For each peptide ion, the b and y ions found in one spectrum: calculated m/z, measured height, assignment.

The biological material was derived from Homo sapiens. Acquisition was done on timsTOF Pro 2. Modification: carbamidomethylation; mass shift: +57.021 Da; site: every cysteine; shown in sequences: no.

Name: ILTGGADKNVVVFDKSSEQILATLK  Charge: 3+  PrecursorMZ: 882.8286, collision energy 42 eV
227.175	94	b2
260.197	19	y2
328.223	78	b3
361.245	61	y3
385.245	50	b4
432.282	97	y4
534.806	42	b11++
545.366	45	y5
584.340	55	b12++
609.359	69	y11++
628.330	38	b7
657.874	48	b13++
658.450	97	y6
666.872	44	y12++
715.388	83	b14++
756.425	17	b8
786.508	16	y7
789.940	70	y14++
870.468	97	b9
915.551	75	y8
930.989	36	b18++
969.536	17	b10
995.018	83	b19++
1002.583	36	y9
1051.560	59	b20++
1067.591	100	y19++
1068.605	67	b11
1089.615	55	y10
1131.621	36	y21++
1143.621	55	b22++
1160.131	58	y22++
1167.673	77	b12
1194.145	97	b23++
1210.655	97	y23++
1217.710	36	y11
1267.197	16	y24++
1314.742	59	b13
1332.737	56	y12
1429.769	16	b14
1479.805	16	y13
1677.942	45	y15

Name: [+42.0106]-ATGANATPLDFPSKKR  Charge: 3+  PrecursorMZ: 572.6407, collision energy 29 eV
272.124	21	b3
303.214	33	y2
381.735	78	y6++
431.309	15	y3
439.248	30	y7++
495.790	34	y8++
528.241	35	b6
544.317	100	y9++
594.840	42	y10++
615.394	46	y5
630.359	31	y11++
687.380	46	y12++
722.899	16	y13++
751.410	45	y14++
762.462	31	y6
801.934	15	y15++
877.489	39	y7
990.573	18	y8
1087.626	42	y9
1188.674	23	y10

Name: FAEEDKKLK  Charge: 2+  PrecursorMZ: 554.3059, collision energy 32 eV
592.225	25	b5
631.414	100	y5
760.456	100	y6
848.415	59	b7
889.499	25	y7
960.536	82	y8

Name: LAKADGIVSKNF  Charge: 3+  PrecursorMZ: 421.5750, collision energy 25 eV
185.128	62	b2
280.129	77	y2
408.224	33	y3
495.256	100	y4
499.287	32	b5
549.319	12	b11++
556.309	43	b6
594.325	42	y5
669.393	58	b7
950.494	30	y9

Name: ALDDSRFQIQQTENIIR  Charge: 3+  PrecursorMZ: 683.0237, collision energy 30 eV
288.203	39	y2
415.182	70	b4
437.243	66	y7++
467.225	58	b8++
501.272	100	y8++
515.330	29	y4
523.767	83	b9++
587.796	81	b10++
644.373	29	y5
651.826	25	b11++
745.420	35	y6
773.428	24	y12++
805.384	61	b7
873.479	28	y7
874.458	47	y14++
880.434	12	b15++
931.971	69	y15++
933.442	65	b8
936.976	52	b16++
1001.537	41	y8
1046.526	47	b9
1174.585	37	b10
1302.644	54	b11